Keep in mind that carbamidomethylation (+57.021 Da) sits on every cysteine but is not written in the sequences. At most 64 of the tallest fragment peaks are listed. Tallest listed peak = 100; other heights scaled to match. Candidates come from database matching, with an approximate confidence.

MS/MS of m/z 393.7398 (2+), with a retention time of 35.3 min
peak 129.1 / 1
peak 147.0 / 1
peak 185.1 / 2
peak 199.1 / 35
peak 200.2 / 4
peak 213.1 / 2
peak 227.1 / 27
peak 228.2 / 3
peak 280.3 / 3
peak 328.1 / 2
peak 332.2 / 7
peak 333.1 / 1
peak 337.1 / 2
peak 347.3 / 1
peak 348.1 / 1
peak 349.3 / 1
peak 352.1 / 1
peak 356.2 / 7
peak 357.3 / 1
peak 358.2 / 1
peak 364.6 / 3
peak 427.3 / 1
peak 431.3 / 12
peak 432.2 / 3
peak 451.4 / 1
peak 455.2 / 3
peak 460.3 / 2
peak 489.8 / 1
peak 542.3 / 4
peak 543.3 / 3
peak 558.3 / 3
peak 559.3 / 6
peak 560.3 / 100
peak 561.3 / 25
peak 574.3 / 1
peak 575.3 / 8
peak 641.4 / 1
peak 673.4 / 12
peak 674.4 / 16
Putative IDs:
1. LLEVGQK (confidence 0.99)
PTMs: none; Chemical formula: C35H63N9O11; Precursor mass error: +0.4 ppm; Matched intensity: 78%; Cleavages seen: 5 of 6; Protein's organism: Mesomycoplasma hyopneumoniae; Measured neutral mass: 785.465 Da
What each peak is: 147.0 -> y1, 199.1 -> a2, 227.1 -> b2, 332.2 -> y3, 337.1 -> y6++, 356.2 -> b3, 357.3 -> b3 isotope, 431.3 -> y4, 432.2 -> y4 isotope, 455.2 -> b4, 542.3 -> y5-H2O, 560.3 -> y5, 561.3 -> y5 isotope, 673.4 -> y6

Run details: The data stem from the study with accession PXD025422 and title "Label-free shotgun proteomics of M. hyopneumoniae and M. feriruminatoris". The study's record names Mesomycoplasma hyopneumoniae 232 and Mycoplasma feriruminatoris. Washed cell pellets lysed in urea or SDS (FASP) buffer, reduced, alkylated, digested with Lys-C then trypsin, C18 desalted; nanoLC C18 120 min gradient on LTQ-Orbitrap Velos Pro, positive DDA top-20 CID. The sample: strain: 232; material: cells; medium: Hayflick medium without glucose with 0.5% sodium pyruvate; time: 48 h growth. Digestion of the proteins employed trypsin. Spectra were acquired by CID fragmentation; the instrument was LTQ Orbitrap Velos. Expect fragment mass errors of up to 0.5 m/z.